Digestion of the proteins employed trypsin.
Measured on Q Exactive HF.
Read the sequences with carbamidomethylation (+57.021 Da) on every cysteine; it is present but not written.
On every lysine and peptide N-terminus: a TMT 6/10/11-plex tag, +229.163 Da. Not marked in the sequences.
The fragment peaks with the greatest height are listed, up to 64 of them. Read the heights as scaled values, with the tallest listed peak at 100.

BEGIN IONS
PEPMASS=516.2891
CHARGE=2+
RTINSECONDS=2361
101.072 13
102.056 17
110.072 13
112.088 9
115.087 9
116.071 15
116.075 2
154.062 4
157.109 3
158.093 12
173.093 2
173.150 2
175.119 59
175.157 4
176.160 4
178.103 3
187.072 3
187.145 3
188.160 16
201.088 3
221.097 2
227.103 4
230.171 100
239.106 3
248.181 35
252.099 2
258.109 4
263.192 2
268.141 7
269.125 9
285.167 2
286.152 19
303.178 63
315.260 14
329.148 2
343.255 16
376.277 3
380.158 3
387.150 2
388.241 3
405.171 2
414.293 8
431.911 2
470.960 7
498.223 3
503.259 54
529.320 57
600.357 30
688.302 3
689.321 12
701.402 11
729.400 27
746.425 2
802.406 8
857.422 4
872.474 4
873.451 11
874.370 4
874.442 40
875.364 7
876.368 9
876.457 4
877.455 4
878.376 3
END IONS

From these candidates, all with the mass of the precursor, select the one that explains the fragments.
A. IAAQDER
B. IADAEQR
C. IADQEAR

Choice B (IADAEQR).

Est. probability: 0.99
What each peak is:
- 175.119: y(1)
- 303.178: y(2)
- 503.259: y(4)
- 689.321: y(6)
- 343.255: b(1)
- 414.293: b(2)
- 529.320: b(3)
- 600.357: b(4)
- 729.400: b(5)
- 157.109: y(1)-H2O
- 158.093: y(1)-NH3
- 285.167: y(2)-H2O
- 286.152: y(2)-NH3
- 315.260: a(1)
- 701.402: a(5)
- 173.093: int AE-CO
- 187.072: int AD
- 201.088: int AE
- 258.109: int EQ
- 329.148: int AEQ
- 387.150: int ADAE
- 101.072: Q immonium
- 102.056: E immonium
- 112.088: R-NH3 immonium
- 230.171: tag ion